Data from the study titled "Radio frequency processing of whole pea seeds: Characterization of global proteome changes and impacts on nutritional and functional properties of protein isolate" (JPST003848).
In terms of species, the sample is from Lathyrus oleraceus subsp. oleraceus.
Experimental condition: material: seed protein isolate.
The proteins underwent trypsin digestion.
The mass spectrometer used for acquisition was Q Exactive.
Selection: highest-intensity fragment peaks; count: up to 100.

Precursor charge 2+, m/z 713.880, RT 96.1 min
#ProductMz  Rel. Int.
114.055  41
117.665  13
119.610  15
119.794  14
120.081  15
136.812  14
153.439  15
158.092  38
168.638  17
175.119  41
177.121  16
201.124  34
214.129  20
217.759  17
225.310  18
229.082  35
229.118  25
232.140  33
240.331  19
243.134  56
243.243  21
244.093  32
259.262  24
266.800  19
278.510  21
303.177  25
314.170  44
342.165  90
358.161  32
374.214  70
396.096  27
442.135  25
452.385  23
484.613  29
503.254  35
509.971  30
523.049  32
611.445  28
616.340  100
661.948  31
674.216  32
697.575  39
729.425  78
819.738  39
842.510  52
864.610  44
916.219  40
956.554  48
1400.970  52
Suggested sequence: [Acetyl]-ADLENLLLEAAGR 99%
Chemical formula: C61H103N17O22
Explained intensity: 56%
Backbone bonds with an ion: 12 of 12
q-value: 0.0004
Protein match: Protein RTF1 (KIW84_072901, A0A9D4ZWL3)
Species: Pisum sativum
What each peak is:
* 175.119 = y1
* 232.140 = y2
* 303.177 = y3
* 374.214 = y4
* 503.254 = y5
* 616.340 = y6
* 729.425 = y7
* 842.510 = y8
* 956.554 = y9
* 114.055 = b1
* 229.082 = b2
* 342.165 = b3
* 158.092 = y1-NH3
* 214.129 = y2-H2O
* 314.170 = a3
* 201.124 = internal DL-CO
* 229.118 = internal DL
* 243.134 = internal LE
* 244.093 = internal EN
* 358.161 = internal DLE